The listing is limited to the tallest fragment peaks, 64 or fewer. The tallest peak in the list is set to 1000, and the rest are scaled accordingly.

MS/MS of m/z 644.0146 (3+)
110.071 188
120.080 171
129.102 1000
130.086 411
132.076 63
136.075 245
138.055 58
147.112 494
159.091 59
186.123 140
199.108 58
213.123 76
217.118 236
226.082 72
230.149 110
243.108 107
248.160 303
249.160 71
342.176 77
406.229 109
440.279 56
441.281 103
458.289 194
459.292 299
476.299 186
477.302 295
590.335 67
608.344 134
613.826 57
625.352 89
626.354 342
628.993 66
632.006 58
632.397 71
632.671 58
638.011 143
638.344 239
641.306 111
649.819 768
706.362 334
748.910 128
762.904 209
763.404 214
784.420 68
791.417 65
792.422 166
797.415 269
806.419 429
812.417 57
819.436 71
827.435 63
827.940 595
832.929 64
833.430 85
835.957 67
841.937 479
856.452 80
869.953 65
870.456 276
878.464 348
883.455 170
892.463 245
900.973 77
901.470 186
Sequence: NQNIRTWRNDLISATK
ID confidence: strong, 90%
Chemical formula: C82H136N28O26 | Error: +2.0 ppm | Share of listed intensity explained: 54% | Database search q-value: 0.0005
Peaks accounted for: 129.102 y1-H2O; 130.086 y1-NH3; 147.112 y1; 159.091 imm W; 226.082 b2-NH3; 230.149 y2-H2O; 243.108 b2; 248.160 y2; 406.229 y4; 632.397 y6; 638.011 parent-H2O^3; 638.344 parent-H2O^3 M+1; 641.306 b10-NH3^2; 649.819 b10^2; 706.362 b11^2; 762.904 b12^2; 763.404 b12^2 M+1; 797.415 b13-H2O^2; 806.419 b13^2; 832.929 b14-H2O^2; 833.430 b14-NH3^2; 835.957 y14-NH3^2; 841.937 b14^2; 883.455 b15-H2O^2; 892.463 b15^2

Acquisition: The sample originates from Homo sapiens. Sample conditions: material: tumor tissue; clinical group: clear cell renal cell carcinoma; extract: HLA class II peptides (Tü39 and L243 immunoprecipitation). Protease treatment was omitted before the peptides were measured. Data were collected with HCD fragmentation on LTQ Orbitrap.